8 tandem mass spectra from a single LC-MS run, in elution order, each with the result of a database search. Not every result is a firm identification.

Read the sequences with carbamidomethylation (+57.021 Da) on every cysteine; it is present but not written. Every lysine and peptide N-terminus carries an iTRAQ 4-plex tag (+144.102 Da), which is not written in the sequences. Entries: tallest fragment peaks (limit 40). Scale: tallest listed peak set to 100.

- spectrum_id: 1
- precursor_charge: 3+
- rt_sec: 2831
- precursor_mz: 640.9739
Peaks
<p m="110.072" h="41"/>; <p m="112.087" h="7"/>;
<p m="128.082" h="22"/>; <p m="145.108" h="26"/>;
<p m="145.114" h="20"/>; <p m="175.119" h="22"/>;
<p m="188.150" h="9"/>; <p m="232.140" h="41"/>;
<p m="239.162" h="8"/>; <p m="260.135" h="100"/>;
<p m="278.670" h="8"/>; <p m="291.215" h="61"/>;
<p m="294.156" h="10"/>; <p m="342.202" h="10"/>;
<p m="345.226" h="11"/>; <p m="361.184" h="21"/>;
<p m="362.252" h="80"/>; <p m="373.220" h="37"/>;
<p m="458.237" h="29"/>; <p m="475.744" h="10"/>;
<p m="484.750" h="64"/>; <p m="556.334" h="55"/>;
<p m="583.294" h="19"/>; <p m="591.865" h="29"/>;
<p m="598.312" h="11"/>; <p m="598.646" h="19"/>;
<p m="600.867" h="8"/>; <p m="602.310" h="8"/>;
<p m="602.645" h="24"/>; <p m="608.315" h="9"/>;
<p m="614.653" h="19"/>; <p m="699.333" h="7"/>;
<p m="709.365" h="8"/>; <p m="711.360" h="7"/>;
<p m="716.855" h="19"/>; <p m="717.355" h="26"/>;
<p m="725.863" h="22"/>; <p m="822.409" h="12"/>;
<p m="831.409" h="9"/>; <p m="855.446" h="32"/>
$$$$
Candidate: DIPGRES[Phospho]SPSN[Deamidated]GHAK (moderate, 75%)
Peak identities:
imm(H)	110.072
imm(R-NH3)	112.087
cleaved tag	145.108
a1	232.140
b1	260.135
y4++	278.670
y1	291.215
b5++	342.202
a2	345.226
y2	362.252
b2	373.220
b8-H3PO4++	484.750
y4	556.334
parent-H3PO4+++	608.315
y13-H3PO4++	725.863
y7	855.446

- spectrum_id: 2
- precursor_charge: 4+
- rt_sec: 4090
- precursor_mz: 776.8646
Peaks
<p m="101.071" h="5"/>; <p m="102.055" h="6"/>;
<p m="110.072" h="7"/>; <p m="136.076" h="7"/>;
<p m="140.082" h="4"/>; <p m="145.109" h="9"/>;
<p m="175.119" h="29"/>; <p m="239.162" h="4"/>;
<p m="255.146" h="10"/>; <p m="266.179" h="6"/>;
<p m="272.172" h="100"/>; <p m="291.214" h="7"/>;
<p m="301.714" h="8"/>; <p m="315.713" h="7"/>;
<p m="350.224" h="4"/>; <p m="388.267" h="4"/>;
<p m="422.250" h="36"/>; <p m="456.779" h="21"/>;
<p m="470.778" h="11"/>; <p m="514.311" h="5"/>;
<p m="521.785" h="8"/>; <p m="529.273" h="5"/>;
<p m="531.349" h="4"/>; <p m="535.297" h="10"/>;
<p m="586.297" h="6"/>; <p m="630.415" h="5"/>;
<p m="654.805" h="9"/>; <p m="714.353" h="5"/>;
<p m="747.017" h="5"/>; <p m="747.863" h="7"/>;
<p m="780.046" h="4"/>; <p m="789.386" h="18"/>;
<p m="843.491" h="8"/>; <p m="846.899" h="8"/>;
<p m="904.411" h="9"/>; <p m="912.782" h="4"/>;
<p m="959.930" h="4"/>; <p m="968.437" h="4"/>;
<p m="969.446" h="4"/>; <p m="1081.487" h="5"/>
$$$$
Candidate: NKVS[Phospho]GSPEQDDYSSGRQEALGQEPR with an M+2 precursor (low, 50%) / NKVSGS[Phospho]PEQDDYSSGRQEALGQEPR with an M+2 precursor (low, 45%)
The site of the modification is ambiguous.
Peak identities (top candidate):
imm(Q)	101.071
imm(E)	102.055
imm(Y)	136.076
cleaved tag	145.109
y1	175.119
y2-NH3	255.146
b2++	266.179
y2	272.172
b3++	315.713
b4-H3PO4++	350.224
b6-H3PO4++	422.250
b7-H3PO4++	470.778
y4	529.273
b2	531.349
b8-H3PO4++	535.297
y5	586.297
b3	630.415
b11-H3PO4++	714.353
y14++	789.386
b6-H3PO4	843.491
y15++	846.899
y16++	904.411
y17-NH3++	959.930
y17++	968.437
y19++	1081.487

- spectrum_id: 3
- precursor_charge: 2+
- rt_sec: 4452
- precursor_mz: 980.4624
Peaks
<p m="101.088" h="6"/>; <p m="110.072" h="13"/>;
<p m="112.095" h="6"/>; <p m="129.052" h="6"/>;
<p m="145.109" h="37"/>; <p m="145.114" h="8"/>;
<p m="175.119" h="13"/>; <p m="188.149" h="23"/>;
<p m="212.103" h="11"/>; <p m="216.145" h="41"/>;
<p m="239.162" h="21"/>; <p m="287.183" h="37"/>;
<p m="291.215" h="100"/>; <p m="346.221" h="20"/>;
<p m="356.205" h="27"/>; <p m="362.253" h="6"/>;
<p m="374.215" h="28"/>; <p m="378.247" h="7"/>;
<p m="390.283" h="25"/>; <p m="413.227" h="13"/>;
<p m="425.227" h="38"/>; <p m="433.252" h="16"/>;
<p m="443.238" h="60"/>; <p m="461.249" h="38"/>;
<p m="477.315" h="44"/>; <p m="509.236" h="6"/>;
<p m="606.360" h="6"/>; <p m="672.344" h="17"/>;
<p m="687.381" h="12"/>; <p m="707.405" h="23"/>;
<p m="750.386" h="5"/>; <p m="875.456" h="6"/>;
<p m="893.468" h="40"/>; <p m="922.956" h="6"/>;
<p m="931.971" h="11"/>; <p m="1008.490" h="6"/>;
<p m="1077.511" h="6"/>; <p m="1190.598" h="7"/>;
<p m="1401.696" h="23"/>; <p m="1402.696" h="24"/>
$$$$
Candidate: AASSPNLS[Phospho]N[Deamidated]GETESVK (high, 90%)
Chemical formula: C72[13C]6H131N20[15N]2O34P; Precursor mass error: +1.3 ppm
Peak identities:
cleaved tag	145.109
a1	188.149
internal-PN	212.103
b1	216.145
b2	287.183
y1	291.215
a3	346.221
b3-H2O	356.205
b3	374.215
y2	390.283
a4	433.252
b4-H2O	443.238
b4	461.249
y3	477.315
y4	606.360
b6	672.344
y5	707.405
y7-H2O	875.456
y7	893.468
y8	1008.490
y9-H3PO4	1077.511
y10-H3PO4	1190.598
y12-H3PO4	1401.696
y12-H3PO4 isotope	1402.696

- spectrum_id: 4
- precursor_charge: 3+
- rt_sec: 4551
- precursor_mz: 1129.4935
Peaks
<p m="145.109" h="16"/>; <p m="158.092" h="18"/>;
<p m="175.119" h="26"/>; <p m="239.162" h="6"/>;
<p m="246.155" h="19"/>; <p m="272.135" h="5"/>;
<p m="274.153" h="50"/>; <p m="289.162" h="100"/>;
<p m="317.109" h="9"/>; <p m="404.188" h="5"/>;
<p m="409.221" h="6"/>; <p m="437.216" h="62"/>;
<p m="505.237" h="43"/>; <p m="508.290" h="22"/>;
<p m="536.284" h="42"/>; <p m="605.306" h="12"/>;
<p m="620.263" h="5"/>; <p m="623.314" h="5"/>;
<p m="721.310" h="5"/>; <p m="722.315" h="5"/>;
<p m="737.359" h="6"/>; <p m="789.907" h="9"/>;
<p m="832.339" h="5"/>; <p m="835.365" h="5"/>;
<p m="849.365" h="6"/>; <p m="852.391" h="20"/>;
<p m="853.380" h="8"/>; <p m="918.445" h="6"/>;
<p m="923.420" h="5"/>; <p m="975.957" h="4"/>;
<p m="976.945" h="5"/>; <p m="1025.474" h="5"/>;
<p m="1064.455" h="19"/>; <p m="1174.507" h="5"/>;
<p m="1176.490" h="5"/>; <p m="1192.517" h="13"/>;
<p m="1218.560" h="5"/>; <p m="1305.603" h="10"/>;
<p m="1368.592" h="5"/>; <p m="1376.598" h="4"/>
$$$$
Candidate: EYVSNDAT[Phospho]QSDDEEKLQSQQTDTDGGR with an M+2 precursor (moderate, 65%) / EYVSNDATQS[Phospho]DDEEKLQSQQTDTDGGR with an M+2 precursor (very low, 30%) / EYVSNDAT[Phospho]Q[Deamidated]SDDEEKLQSQQTDTDGGR with an M+1 precursor (very low, 5%)
Peak identities (top candidate):
cleaved tag	145.109
y1-NH3	158.092
y1	175.119
a1	246.155
y3-NH3	272.135
b1	274.153
y3	289.162
internal-SND	317.109
y4	404.188
a2	409.221
b2	437.216
y5	505.237
a3	508.290
b3	536.284
b4-H2O	605.306
y6	620.263
b4	623.314
y7	721.310
y7 isotope	722.315
b5	737.359
y8-NH3	832.339
b6-NH3	835.365
y8	849.365
b6	852.391
y15++	918.445
b7	923.420
y16++	975.957
y10	1064.455
y11-H2O	1174.507
y11	1192.517
y12	1305.603

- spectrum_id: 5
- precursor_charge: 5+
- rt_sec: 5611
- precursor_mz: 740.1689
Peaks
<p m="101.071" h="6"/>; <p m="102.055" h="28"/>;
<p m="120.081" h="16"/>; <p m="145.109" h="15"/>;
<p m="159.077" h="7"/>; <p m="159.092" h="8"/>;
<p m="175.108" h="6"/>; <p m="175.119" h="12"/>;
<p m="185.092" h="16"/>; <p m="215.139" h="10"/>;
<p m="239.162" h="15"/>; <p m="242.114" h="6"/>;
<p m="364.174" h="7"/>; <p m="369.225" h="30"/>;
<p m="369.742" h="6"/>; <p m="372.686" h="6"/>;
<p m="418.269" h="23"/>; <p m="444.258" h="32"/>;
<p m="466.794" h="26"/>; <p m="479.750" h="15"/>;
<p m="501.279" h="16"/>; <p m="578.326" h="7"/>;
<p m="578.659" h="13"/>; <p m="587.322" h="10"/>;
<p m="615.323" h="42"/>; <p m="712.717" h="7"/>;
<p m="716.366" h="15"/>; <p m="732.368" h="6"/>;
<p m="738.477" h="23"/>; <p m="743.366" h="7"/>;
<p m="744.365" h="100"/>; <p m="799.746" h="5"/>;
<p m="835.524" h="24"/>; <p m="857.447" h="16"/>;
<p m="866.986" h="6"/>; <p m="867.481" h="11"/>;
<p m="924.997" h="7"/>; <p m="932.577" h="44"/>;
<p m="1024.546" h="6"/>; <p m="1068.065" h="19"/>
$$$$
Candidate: IADGNEITTGTM[Oxidation]VSSIDSEKQDS[Phospho]PPPKPPR with an M+1 precursor (moderate, 75%) / IADGNEITTGTM[Oxidation]VSSIDS[Phospho]EKQDSPPPKPPR with an M+1 precursor (very low, 10%)
The site of the modification is ambiguous.
Peak identities (top candidate):
imm(Q)	101.071
imm(E)	102.055
cleaved tag	145.109
internal-TG	159.077
y1	175.119
internal-IT	215.139
y3	369.225
y5++	369.742
y6++	418.269
b3	444.258
y7++	466.794
b4	501.279
b5	615.323
a6	716.366
y5	738.477
b6	744.365
y6	835.524
b7	857.447
y13-H3PO4++	866.986
y13-H3PO4++ isotope	867.481
y7	932.577
y16-H3PO4++	1024.546
y17-H3PO4++	1068.065

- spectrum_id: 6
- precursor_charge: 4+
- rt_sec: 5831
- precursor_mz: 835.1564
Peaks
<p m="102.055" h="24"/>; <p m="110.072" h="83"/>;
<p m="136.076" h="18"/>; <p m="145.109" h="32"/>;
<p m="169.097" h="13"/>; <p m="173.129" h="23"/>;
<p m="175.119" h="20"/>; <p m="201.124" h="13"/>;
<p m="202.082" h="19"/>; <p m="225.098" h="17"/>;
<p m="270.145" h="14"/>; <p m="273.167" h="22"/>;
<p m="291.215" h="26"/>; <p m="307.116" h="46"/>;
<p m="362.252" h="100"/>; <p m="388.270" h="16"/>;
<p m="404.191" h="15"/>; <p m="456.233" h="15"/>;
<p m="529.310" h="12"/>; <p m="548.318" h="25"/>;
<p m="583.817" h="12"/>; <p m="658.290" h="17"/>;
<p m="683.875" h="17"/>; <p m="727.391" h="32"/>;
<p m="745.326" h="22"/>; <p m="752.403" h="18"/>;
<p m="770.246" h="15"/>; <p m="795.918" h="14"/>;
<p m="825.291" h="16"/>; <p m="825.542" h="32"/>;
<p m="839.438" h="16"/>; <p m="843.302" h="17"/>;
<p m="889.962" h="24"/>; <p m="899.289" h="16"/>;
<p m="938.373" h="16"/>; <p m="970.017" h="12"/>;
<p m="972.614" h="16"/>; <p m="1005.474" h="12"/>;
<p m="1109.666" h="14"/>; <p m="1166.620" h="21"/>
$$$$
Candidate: QNS[Phospho]SDSISSLNSITSHSSIGSSKDADAK with an M+2 precursor (moderate, 70%) / QNSS[Phospho]DSISSLNSITSHSSIGSSKDADAK with an M+2 precursor (very low, 10%) / QNS[Phospho]SDSISSLN[Deamidated]SITSHSSIGSSKDADAK with an M+1 precursor (very low, 10%)
Peak identities (top candidate):
imm(H)	110.072
cleaved tag	145.109
internal-SI-CO	173.129
internal-SI	201.124
internal-NS	202.082
internal-SH	225.098
b1	273.167
y1	291.215
y2	362.252
b3-H3PO4	456.233
y4	548.318
y9++	583.817
b5-H3PO4	658.290
y11++	683.875
y12++	727.391
b6-H3PO4	745.326
y13++	795.918
b6-H2O	825.291
y14++	839.438
b6	843.302
y15++	889.962
b7-H2O	938.373
y9	1166.620

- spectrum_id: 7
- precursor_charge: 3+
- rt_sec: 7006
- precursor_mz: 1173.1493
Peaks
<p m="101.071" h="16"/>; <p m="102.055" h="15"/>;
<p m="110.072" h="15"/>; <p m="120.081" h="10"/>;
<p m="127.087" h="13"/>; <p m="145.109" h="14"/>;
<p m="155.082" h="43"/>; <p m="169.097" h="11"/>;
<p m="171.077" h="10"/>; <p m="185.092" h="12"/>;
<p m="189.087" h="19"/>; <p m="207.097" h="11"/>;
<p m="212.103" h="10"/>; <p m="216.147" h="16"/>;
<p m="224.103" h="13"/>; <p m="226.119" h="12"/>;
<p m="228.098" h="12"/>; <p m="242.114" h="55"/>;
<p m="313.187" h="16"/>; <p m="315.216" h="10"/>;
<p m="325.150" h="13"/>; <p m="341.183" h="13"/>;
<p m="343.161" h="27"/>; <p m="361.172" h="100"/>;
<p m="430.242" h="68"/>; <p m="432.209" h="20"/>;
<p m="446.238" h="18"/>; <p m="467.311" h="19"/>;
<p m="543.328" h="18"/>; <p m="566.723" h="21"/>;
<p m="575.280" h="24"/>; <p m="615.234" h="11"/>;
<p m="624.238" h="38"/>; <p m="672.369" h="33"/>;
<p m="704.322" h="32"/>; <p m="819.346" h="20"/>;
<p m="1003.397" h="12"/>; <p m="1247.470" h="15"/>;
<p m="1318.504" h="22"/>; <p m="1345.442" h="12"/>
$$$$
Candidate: ATEEEDS[Phospho]DEDAVLAPSGVTGAGTGDEGDGQAPGST with an M+1 precursor (moderate, 80%) / ATEEEDS[Phospho]DEDAVLAPSGVTGAGTGDEGDGQ[Deamidated]APGST (very low, 10%)
A deamidated peptide is hard to tell from a heavier isotope of the unmodified one.
Peak identities (top candidate):
imm(Q)	101.071
y1-H2O	102.055
internal-PG-CO	127.087
cleaved tag	145.109
internal-PG	155.082
internal-AP	169.097
internal-PS	185.092
y2-H2O	189.087
y2	207.097
b1	216.147
internal-PSG-H2O	224.103
internal-APG	226.119
internal-PSG	242.114
internal-PSGV	341.183
y4-H2O	343.161
y4	361.172
y5	432.209
b3	446.238
b4	575.280
b5	704.322
b6	819.346
b8-H3PO4	1003.397
b10-H3PO4	1247.470
b11-H3PO4	1318.504
b10	1345.442

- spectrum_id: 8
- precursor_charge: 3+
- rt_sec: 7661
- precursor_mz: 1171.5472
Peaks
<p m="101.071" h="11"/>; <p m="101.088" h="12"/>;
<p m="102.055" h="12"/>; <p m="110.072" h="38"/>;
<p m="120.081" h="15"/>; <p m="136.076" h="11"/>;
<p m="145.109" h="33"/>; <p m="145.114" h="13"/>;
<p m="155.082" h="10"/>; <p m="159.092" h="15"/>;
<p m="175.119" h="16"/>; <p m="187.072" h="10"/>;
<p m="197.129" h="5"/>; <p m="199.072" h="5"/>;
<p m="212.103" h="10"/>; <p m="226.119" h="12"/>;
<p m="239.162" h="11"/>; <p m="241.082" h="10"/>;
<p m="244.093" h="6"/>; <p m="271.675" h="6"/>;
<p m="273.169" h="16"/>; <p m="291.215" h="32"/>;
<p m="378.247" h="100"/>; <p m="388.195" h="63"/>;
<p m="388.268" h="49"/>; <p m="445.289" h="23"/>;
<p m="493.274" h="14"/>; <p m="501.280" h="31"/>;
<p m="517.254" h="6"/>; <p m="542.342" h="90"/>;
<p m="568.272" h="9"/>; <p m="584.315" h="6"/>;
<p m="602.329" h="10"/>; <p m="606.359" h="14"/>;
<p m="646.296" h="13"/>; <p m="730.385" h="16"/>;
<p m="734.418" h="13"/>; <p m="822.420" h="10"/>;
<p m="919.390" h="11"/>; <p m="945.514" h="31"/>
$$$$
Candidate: QDITQLEESIRADT[Phospho]PSGDEQEPNGALDSK with an M+1 precursor (low, 60%) / QDITQLEESIRADTPS[Phospho]GDEQEPNGALDSK with an M+1 precursor (very low, 20%)
The site of the modification is ambiguous.
Peak identities (top candidate):
imm(Q)	101.071
imm(E)	102.055
cleaved tag	145.109
internal-AD	187.072
internal-PN	212.103
b1	273.169
y1	291.215
y2	378.247
b2	388.195
y3	493.274
b3	501.280
internal-PNGALD	568.272
b4-H2O	584.315
b4	602.329
y4	606.359
b5	730.385
y6	734.418
b13++	822.420
y8	945.514

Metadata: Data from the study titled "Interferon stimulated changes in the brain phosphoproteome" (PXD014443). The analysed material came from Mus musculus. Digested with trypsin. The instrument was Q Exactive.